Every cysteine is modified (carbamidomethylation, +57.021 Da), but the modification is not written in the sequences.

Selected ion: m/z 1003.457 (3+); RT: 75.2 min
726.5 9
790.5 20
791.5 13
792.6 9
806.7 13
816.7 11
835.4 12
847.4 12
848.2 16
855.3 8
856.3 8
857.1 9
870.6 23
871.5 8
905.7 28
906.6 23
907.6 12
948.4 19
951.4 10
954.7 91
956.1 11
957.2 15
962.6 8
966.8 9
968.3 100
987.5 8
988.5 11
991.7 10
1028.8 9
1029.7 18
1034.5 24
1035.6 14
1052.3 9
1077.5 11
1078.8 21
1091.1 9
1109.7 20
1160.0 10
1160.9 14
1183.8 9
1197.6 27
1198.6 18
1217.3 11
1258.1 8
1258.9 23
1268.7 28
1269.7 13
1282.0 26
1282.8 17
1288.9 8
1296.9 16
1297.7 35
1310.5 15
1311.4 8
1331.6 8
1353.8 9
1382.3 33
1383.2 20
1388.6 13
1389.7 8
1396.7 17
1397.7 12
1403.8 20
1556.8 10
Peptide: FPGLCNYVFSEHCGAAYEDFN(+0.98)IQLR
Estimated confidence: 0.40
Other possibilities: FPGLCNYVFSEHCGAAYEDFNIQ(+0.98)LR 0.25; FPGLCN(+0.98)YVFSEHCGAAYEDFNIQLR 0.20; none of these 0.15
The peaks do not settle the modification site.
Observed mass: 3007.349 Da
Fragment annotation for the leading candidate: 954.7 [y24³⁺] | 1297.7 [y21²⁺] | 1382.3 [y23²⁺] | 870.6 [b15²⁺] | 1109.7 [b19²⁺] | 1029.7 [y17²⁺] | 848.2 [y14²⁺] | 1160.9 [y19²⁺] | 956.1 [y16²⁺] | 951.4 [b8] | 1052.3 [b18²⁺] | 726.5 [b12²⁺] | 987.5 [b17²⁺]

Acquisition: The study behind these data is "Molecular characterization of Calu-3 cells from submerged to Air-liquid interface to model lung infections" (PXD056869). Organism of origin: Homo sapiens. Sample conditions: strain: Calu-3; material: lung epithelial cells. The digestion used trypsin. Run on LTQ Orbitrap Velos, fragmented with CID. The fragment scans are low resolution (about ±0.5 m/z).